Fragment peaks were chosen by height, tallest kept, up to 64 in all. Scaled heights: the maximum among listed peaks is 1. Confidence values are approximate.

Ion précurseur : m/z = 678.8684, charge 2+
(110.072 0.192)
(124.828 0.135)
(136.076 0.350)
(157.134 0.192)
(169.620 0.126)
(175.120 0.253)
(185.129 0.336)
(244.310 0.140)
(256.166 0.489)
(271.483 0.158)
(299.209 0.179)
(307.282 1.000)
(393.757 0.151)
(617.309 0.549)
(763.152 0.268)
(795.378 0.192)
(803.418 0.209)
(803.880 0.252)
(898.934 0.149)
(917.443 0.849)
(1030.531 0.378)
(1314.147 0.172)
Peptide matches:
#1 LAAAINSVPVMDR 0.99
PTMs: none | Formula: C58H101N17O18S | Monoisotopic mass: 1355.7231 Da | Matched intensity: 48% | Bond coverage: 7 of 12 | Order not shown by the fragments: L1-A2, S7-V8, P9-D12
Peak labels: 157.134 a2; 175.120 y1; 185.129 b2; 256.166 b3; 617.309 y5; 803.418 y7; 917.443 y8; 1030.531 y9

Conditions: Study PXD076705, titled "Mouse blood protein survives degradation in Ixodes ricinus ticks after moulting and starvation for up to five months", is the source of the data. The biological source of the sample is Ixodes ricinus. Protein cleavage by trypsin. The measurements used Q Exactive HF as the mass spectrometer and HCD for fragmentation.